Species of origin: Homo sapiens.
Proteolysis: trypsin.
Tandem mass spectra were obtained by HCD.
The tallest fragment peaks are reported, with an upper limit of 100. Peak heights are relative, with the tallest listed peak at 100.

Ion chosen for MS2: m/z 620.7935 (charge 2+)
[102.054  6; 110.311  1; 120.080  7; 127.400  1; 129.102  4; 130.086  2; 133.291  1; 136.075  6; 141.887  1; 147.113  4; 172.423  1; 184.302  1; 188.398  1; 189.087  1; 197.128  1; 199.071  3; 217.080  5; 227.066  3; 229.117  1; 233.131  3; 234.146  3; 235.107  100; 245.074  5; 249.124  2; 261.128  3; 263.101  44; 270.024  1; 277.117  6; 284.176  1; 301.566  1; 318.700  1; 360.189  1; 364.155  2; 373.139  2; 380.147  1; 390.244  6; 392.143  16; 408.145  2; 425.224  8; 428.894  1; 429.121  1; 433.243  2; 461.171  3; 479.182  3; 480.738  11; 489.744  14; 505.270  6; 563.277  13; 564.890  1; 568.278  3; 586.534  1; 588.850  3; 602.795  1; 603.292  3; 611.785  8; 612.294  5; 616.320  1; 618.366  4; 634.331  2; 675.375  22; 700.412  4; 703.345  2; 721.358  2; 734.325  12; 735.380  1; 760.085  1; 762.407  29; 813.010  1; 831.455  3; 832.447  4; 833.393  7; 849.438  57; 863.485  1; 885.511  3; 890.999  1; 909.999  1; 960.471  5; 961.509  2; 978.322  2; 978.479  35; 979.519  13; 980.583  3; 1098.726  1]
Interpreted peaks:
235.11,a2
849.44,y8
263.10,b2
978.48,y9
762.41,y7
675.38,y6
392.14,b3
489.74,y9++
563.28,y10++
480.74,y9-H2O++
425.22,y8++
611.79,p-H2O++
120.08,immonium F
390.24,y3
505.27,y4
102.05,immonium E
277.12,internal-FE
960.47,y9-H2O
217.08,internal-ES
147.11,y1
129.10,y1-H2O
234.15,y2
199.07,internal-ES-H2O
130.09,y1-NH3
249.12,internal-FE-CO
229.12,internal-LD
189.09,internal-ES-CO
Best candidate: DFESSGLDRSK - very strong
Mods: none
Molecular formula: C51H81N15O21
Calculated monoisotopic mass: 1239.5731 Da
Precursor mass error: -0.6 ppm
From protein: Tubulin-specific chaperone C (TBCC, Q15814)
Protein positions: 302-312
Observed mass: 1239.572 Da
Order taken from the database: G6-L7